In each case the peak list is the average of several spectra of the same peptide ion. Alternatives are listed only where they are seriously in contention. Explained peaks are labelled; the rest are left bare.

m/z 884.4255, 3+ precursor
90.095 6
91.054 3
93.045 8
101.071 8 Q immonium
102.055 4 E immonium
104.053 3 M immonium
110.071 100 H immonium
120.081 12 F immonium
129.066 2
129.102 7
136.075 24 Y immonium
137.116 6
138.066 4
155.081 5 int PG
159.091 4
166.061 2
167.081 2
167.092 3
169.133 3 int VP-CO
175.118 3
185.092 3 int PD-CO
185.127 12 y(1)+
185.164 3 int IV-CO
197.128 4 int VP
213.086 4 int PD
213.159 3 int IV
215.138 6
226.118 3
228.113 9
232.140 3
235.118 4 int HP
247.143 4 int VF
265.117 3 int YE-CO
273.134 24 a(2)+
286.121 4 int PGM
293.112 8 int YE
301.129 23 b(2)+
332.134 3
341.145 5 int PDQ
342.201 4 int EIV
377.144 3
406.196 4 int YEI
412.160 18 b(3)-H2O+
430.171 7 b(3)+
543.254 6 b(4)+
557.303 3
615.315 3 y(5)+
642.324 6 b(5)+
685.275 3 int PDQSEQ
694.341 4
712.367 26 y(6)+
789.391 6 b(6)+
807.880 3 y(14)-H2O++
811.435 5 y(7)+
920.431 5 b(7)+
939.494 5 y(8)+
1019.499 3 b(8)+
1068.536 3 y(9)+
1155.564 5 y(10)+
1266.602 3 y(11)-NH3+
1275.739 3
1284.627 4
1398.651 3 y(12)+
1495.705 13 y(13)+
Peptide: HYEIVFMVHPDQSEQVPGMIER[Label:13C(6)15N(4)] - 0.99
Modified residues: a heavy SILAC label on R22; Elemental formula: C111[13C]6H177N27[15N]4O35S2; Calculated monoisotopic mass: 2650.2547 Da; Intensity explained: 81%; Cleavages seen: 16 of 21; Order not fixed by the main ion series: H1-Y2, D11-Q12, G18-E21

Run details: The origin of the sample is Escherichia coli. Fragmentation = HCD.